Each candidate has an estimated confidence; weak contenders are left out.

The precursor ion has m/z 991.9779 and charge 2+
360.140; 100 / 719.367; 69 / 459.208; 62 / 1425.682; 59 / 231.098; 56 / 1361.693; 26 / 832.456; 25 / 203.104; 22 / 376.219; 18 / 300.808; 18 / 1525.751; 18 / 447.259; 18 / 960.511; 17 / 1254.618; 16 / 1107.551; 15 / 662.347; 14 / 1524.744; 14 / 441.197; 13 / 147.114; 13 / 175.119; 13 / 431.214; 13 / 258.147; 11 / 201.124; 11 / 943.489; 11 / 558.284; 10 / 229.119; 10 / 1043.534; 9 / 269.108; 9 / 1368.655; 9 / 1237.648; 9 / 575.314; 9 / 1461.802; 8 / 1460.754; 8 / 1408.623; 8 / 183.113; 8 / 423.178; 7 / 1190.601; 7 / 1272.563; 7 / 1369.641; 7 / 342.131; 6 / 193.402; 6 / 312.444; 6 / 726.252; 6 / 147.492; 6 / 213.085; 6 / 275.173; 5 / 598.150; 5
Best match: TEEVVGNFM(ox)QIGSQATQK
P(correct): 0.99
Other possibilities: none
Theoretical neutral mass: 1981.9415 Da
Bond coverage: 16 of 17
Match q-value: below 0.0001
Protein match: Kynurenine formamidase (Afmid, M0RC77)
Position in protein: 37-54
Measured neutral mass: 1981.941 Da
Order not shown by the fragments: T1-E2
Annotation:
360.140; 100 b3 / 719.367; 69 y7 / 459.208; 62 b4 / 1425.682; 59 y13 / 231.098; 56 b2 / 1361.693; 26 unassigned / 832.456; 25 y8 / 203.104; 22 a2 / 376.219; 18 y3 / 300.808; 18 unassigned / 1525.751; 18 y14 isotope / 447.259; 18 y4 / 960.511; 17 y9 / 1254.618; 16 y11 / 1107.551; 15 y10 / 662.347; 14 y6 / 1524.744; 14 y14 / 441.197; 13 b4-H2O / 147.114; 13 y1 / 175.119; 13 unassigned / 431.214; 13 a4 / 258.147; 11 y2-NH3 / 201.124; 11 int(EV-CO) / 943.489; 11 y9-NH3 / 558.284; 10 b5 / 229.119; 10 int(EV) / 1043.534; 9 unassigned / 269.108; 9 unassigned / 1368.655; 9 y12 / 1237.648; 9 unassigned / 575.314; 9 y5 / 1461.802; 8 unassigned / 1460.754; 8 y14-CH4SO / 1408.623; 8 b13 / 183.113; 8 unassigned / 423.178; 7 unassigned / 1190.601; 7 unassigned / 1272.563; 7 unassigned / 1369.641; 7 unassigned / 342.131; 6 b3-H2O / 193.402; 6 unassigned / 312.444; 6 unassigned / 726.252; 6 unassigned / 147.492; 6 unassigned / 213.085; 6 b2-H2O / 275.173; 5 y2 / 598.150; 5 unassigned

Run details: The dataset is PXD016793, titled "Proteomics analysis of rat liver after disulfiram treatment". Source organism: Rattus norvegicus. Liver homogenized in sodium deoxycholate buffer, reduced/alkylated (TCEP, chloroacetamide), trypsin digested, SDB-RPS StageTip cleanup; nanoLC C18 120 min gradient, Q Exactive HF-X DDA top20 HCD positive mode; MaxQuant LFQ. Experimental condition: strain: Sprague-Dawley; material: liver; treatment: none (standard diet alone); dose: 0 mg/kg body weight; medium: standard diet; time: 12 weeks. Digestion enzyme: trypsin. Ions fragmented via HCD.